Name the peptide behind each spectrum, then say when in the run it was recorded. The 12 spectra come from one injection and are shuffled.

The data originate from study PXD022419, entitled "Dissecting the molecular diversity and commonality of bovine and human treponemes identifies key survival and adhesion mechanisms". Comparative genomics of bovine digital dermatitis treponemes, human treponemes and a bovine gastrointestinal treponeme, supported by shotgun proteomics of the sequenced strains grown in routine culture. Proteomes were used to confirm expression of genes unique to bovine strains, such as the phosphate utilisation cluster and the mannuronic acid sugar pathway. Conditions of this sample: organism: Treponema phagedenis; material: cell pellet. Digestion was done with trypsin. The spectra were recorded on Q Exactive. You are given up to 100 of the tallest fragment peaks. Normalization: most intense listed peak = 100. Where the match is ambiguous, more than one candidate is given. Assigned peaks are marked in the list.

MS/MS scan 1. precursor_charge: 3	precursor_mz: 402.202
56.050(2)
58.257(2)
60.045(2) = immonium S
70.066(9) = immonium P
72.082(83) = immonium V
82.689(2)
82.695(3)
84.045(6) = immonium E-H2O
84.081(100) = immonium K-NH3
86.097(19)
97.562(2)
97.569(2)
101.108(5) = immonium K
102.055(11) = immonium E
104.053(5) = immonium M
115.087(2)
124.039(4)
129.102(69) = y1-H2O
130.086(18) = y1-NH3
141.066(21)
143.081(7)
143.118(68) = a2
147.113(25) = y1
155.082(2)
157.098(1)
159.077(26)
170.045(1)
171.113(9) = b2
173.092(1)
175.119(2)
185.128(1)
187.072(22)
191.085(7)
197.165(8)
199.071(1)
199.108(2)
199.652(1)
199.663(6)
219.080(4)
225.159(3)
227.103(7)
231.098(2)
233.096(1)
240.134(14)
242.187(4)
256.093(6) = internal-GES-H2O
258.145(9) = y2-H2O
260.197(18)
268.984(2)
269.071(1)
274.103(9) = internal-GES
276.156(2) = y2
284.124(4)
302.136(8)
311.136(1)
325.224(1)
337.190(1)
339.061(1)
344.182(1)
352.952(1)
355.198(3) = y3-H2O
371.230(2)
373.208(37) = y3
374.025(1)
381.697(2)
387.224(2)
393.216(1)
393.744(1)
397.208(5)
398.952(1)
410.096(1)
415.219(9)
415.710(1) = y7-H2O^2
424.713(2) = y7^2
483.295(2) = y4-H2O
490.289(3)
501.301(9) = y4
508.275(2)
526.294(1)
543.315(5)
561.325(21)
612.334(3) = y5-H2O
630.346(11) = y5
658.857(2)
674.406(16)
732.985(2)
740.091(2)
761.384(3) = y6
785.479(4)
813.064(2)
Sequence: AVGESMEKPEK
ID confidence: confident
Likely co-fragmented peptide: KLATEIK [z=2] - b2 = 242.187; y2 = 260.197; y4 = 490.289; b5 = 543.315; y5 = 561.325; y6 = 674.406
Elution time: 18.6 minutes

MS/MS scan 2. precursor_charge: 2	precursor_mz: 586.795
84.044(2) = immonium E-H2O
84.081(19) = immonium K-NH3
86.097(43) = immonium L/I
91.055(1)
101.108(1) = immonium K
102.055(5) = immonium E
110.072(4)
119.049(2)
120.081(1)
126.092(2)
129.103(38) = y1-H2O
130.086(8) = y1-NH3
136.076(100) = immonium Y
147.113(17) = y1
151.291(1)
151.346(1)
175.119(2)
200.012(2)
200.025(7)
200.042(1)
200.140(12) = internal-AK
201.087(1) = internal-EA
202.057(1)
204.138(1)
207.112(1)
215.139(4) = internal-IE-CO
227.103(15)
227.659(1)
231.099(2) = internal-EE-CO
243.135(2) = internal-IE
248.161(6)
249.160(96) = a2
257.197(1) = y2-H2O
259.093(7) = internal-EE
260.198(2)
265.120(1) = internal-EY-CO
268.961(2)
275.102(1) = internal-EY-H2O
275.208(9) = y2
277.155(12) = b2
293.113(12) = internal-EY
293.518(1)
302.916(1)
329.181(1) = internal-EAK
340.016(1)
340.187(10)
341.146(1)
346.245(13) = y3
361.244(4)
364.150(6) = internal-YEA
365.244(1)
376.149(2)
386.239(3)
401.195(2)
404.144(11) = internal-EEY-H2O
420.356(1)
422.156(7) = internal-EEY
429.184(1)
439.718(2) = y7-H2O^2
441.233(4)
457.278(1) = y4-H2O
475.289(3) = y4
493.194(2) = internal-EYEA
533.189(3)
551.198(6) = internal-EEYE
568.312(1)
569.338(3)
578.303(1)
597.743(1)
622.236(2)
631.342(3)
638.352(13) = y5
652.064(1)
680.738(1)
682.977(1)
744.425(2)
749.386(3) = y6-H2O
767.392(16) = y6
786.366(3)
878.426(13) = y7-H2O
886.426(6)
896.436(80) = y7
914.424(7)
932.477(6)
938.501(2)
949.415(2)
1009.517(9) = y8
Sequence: YIEEYEAKK
ID confidence: confident
Elution time: 23.3 minutes

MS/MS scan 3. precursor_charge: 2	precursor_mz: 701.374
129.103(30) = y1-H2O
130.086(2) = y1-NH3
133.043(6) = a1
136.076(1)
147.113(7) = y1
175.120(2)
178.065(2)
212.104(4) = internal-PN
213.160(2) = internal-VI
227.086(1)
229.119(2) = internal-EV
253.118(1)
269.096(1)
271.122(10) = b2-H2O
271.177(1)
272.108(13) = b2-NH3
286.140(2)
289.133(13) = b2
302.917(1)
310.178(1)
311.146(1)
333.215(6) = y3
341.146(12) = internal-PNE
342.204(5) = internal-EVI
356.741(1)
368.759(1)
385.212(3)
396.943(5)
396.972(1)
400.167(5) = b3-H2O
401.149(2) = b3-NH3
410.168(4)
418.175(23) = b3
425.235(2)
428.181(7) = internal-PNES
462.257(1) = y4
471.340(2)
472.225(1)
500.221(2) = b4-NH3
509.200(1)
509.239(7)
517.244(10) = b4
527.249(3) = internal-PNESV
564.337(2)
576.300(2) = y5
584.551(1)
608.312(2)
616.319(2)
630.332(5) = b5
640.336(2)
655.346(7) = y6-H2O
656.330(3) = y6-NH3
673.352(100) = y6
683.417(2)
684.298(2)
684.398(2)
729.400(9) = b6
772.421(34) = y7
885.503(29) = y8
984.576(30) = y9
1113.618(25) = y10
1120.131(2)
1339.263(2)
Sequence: C[Carbamidomethyl]KEVIVPNESVK
ID confidence: confident
Elution time: 28.1 minutes

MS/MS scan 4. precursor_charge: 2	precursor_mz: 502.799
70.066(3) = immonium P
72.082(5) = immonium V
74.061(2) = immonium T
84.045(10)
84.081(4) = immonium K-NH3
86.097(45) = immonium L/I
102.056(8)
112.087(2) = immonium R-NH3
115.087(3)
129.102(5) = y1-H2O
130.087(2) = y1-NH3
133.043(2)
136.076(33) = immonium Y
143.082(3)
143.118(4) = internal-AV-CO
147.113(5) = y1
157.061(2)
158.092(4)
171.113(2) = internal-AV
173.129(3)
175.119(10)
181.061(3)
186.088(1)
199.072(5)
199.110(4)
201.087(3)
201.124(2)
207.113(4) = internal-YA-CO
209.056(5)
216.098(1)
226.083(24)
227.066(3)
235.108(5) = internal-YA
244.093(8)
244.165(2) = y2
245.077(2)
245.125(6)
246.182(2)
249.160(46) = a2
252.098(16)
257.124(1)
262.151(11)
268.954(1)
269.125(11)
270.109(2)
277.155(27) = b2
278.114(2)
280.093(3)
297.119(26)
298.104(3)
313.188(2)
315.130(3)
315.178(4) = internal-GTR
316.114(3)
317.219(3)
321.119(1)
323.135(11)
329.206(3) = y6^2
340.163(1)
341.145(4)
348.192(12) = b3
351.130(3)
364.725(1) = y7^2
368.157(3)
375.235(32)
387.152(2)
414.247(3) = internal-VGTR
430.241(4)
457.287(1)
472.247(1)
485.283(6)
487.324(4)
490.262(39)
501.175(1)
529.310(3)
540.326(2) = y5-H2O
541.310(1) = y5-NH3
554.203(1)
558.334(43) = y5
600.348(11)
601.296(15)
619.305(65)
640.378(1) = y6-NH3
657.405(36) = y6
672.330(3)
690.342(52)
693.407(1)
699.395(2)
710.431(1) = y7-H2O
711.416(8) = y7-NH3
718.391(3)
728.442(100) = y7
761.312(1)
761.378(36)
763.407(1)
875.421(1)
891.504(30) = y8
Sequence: IYAVGTRPK
ID confidence: confident
Likely co-fragmented peptide: ENAAEDISR [z=2] - y1 = 175.119; b2 = 244.093; y2 = 262.151; b3 = 315.130; y3 = 375.235; y4 = 490.262; y5 = 619.305; y6 = 690.342; y7 = 761.378; y8 = 875.421
Elution time: 22.5 minutes

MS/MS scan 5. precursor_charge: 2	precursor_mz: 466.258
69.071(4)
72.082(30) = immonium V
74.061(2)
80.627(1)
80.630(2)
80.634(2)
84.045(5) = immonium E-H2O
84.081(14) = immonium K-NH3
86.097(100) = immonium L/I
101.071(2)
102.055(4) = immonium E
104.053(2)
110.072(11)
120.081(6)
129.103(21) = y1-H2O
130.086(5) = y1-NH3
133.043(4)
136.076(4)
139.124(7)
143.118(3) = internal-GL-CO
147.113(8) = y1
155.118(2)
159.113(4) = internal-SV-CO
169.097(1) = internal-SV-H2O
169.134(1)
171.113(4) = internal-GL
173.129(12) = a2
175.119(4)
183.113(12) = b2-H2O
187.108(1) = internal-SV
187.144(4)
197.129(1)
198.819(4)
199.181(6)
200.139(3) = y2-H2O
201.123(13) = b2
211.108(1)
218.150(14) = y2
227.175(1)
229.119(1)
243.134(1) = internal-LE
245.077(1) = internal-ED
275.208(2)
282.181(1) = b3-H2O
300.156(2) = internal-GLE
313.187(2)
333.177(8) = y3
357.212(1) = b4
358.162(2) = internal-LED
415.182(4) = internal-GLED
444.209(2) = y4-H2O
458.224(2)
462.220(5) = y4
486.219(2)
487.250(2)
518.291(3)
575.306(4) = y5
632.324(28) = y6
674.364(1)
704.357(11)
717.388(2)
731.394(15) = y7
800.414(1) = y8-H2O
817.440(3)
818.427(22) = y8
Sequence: ISVGLEDAK
ID confidence: confident
Elution time: 35.8 minutes

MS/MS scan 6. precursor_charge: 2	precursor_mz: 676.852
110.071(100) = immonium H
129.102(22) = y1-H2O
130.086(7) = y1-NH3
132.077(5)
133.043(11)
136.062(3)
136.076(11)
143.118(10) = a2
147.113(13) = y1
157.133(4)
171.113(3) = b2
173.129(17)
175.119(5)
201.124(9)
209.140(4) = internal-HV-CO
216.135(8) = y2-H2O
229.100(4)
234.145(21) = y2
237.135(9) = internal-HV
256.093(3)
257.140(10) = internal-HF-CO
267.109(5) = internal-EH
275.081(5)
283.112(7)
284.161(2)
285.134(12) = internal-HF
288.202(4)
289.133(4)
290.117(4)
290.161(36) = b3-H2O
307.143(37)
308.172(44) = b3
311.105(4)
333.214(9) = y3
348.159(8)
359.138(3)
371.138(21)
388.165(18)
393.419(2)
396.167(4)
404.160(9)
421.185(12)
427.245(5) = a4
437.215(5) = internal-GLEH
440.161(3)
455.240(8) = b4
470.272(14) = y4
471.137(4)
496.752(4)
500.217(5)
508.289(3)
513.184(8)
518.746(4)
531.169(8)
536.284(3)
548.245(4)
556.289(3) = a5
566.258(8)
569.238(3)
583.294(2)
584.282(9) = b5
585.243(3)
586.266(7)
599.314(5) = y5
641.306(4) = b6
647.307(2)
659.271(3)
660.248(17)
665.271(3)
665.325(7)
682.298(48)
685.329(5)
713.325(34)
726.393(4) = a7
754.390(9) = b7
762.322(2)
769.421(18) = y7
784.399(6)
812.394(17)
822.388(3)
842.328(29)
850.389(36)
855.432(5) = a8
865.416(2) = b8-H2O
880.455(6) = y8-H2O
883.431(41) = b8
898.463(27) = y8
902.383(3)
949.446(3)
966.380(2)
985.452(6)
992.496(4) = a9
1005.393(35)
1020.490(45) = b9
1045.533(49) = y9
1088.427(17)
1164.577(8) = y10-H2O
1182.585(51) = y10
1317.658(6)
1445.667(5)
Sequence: GIHFEGLEHVSK
ID confidence: confident
Elution time: 35.6 minutes

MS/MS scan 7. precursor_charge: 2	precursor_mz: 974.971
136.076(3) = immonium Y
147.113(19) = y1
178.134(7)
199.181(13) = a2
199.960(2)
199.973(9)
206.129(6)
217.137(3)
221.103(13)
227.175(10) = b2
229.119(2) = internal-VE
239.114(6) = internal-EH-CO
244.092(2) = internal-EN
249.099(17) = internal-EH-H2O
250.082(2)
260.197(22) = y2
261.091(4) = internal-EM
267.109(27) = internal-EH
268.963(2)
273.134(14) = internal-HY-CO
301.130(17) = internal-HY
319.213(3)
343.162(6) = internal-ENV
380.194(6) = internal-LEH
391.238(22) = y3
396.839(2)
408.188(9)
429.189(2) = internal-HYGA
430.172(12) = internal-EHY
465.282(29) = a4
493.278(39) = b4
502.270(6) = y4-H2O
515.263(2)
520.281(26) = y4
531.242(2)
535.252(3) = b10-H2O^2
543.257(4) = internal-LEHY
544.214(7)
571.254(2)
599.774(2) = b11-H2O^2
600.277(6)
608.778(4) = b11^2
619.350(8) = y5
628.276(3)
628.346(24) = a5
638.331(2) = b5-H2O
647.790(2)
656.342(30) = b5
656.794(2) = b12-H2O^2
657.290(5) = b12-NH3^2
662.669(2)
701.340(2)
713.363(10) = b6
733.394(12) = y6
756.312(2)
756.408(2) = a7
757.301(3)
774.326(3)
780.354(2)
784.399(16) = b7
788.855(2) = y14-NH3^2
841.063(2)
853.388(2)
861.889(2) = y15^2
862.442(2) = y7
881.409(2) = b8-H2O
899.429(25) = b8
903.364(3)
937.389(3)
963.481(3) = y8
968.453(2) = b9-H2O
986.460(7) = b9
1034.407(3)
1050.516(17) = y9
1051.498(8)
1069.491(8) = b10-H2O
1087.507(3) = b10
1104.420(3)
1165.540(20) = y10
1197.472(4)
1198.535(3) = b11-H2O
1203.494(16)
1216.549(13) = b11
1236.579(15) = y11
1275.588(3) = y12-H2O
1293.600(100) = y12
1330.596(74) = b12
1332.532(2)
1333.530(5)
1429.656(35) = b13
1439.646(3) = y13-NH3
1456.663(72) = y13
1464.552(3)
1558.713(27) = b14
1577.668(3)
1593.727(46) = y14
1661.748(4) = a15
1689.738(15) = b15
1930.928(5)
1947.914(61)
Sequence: LLEHYGADSTENVEMIK
ID confidence: confident
Elution time: 43.9 minutes

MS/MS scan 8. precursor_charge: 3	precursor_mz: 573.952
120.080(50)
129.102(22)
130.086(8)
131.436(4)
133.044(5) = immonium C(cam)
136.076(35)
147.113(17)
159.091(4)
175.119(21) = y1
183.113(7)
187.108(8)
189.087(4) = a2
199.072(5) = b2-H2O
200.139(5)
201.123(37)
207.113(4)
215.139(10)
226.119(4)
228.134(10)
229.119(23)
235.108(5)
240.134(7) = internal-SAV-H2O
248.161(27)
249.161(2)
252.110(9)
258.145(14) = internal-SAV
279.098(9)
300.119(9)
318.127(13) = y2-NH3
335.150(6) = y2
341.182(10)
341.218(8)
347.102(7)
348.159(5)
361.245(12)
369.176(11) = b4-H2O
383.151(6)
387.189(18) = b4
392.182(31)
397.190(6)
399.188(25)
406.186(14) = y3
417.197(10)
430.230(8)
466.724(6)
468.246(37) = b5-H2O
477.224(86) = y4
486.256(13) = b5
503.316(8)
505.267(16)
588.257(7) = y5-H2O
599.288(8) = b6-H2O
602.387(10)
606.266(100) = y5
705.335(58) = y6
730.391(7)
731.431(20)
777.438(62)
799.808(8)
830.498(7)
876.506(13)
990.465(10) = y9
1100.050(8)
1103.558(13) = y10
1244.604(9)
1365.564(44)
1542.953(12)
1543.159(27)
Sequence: ESAVVMLADVVEAAC[Carbamidomethyl]R
ID confidence: confident
Elution time: 78.8 minutes

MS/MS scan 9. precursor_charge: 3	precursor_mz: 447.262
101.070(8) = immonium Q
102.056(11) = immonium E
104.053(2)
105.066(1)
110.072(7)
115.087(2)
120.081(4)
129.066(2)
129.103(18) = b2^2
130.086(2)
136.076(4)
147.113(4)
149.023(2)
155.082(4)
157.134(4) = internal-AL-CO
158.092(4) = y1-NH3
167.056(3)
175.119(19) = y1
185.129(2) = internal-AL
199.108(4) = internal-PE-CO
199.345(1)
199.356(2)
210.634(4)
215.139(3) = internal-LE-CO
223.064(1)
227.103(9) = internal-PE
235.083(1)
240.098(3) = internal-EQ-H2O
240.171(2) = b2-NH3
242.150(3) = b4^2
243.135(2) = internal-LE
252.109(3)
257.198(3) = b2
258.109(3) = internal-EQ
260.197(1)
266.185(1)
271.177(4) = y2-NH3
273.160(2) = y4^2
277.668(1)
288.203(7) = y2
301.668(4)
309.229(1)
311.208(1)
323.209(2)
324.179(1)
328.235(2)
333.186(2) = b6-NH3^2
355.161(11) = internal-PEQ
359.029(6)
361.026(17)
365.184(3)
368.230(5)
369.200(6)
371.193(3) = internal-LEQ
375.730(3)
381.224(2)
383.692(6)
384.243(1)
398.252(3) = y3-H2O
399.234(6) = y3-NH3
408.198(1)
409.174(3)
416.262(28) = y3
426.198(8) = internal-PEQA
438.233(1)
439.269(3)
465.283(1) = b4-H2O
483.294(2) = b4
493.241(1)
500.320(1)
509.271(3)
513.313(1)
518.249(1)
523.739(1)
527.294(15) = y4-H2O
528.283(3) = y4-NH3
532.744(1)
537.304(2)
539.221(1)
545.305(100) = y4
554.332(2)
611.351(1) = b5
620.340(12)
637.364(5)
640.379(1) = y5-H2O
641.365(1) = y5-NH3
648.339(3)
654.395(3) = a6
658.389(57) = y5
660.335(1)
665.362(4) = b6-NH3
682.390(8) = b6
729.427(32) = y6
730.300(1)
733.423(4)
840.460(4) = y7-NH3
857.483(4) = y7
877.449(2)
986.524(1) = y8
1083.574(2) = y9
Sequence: KKPEQALEQIR
ID confidence: confident
Elution time: 24.0 minutes

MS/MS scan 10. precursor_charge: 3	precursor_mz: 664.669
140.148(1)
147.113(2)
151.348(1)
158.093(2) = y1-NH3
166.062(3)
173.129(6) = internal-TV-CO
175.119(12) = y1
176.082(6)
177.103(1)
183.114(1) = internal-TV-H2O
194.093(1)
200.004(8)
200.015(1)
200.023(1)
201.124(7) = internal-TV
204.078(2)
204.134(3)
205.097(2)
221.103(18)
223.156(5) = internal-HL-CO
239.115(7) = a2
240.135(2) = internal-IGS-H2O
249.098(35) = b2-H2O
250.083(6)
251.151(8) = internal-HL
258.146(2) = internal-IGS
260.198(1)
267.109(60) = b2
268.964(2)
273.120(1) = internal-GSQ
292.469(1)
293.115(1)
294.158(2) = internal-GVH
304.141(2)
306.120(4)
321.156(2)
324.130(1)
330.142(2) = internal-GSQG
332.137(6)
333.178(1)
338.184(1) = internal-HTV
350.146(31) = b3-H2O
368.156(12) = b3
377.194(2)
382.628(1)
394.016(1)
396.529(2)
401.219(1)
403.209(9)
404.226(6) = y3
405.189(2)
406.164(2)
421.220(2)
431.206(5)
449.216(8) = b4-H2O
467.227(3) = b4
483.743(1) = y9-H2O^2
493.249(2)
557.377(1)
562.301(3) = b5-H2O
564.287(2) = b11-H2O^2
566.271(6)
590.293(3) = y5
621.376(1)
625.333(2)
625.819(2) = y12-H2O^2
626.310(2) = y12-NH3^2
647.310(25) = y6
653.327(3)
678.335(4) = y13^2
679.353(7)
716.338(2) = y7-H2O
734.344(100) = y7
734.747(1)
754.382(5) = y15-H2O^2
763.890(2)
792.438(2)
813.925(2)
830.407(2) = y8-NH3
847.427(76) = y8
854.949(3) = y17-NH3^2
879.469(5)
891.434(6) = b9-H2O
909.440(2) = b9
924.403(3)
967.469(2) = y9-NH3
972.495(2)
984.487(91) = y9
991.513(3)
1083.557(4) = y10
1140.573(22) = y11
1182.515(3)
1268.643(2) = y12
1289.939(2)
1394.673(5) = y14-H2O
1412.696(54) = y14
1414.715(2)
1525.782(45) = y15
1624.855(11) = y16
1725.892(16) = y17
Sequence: EHTVIGSQGVHLSGGETQR
ID confidence: confident
Elution time: 29.3 minutes

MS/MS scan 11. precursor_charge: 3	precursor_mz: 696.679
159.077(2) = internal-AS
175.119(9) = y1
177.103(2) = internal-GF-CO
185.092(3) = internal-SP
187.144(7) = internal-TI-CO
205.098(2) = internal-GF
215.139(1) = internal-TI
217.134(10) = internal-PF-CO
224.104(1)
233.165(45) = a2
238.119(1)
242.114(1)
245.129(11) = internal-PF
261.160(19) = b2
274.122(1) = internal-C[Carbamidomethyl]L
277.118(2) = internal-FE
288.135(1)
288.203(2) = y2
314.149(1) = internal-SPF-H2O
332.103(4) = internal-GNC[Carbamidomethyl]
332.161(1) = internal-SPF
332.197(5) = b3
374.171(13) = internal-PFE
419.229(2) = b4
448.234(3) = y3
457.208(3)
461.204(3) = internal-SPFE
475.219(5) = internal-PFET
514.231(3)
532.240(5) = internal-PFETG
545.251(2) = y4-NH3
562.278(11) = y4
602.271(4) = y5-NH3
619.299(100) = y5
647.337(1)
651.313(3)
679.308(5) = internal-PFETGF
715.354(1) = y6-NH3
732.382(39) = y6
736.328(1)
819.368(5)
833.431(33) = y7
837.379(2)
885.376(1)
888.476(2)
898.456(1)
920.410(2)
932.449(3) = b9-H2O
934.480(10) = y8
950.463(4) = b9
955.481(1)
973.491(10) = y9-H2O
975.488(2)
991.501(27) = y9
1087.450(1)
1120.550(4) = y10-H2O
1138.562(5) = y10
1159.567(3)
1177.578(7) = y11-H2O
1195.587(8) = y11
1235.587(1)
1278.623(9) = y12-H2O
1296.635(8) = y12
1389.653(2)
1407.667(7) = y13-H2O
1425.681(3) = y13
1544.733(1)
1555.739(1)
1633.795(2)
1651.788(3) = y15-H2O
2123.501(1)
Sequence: FIASPFETGFGTTIGNC[Carbamidomethyl]LR
ID confidence: confident
Elution time: 70.0 minutes

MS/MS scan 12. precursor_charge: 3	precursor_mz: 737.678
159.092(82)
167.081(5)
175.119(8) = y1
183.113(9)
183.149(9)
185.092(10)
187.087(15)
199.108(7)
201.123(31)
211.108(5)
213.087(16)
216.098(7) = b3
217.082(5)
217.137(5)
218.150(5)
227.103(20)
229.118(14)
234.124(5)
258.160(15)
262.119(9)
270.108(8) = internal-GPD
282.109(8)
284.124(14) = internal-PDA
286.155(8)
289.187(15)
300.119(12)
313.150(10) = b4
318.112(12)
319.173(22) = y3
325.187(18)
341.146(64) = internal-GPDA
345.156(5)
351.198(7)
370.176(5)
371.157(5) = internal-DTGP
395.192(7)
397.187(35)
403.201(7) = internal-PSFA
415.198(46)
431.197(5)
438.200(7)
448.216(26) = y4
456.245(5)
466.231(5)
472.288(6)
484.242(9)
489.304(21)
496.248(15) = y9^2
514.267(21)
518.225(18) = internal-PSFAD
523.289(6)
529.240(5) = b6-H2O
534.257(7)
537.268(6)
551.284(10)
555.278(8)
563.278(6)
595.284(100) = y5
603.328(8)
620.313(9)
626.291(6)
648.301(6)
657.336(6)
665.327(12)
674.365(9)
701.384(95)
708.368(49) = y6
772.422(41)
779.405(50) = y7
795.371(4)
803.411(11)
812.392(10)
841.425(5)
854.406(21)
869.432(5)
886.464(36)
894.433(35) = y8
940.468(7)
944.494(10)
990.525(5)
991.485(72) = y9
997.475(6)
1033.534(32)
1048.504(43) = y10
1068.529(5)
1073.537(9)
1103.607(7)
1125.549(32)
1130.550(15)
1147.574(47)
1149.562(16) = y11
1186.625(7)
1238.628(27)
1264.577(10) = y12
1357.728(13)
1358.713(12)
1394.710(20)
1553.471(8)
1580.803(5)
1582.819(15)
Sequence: GASPSFADLTDTGPDALFESGR
ID confidence: confident
Likely co-fragmented peptide: ADMLVTWGVLGGAHEAMPTVR [z=3] - b3 = 318.112; b4 = 431.197; y4 = 472.288; y5 = 603.328; y6 = 674.365; y7 = 803.411; y8 = 940.468; y10 = 1068.529; y11 = 1125.549; y12 = 1238.628; y15 = 1580.803
Elution time: 69.7 minutes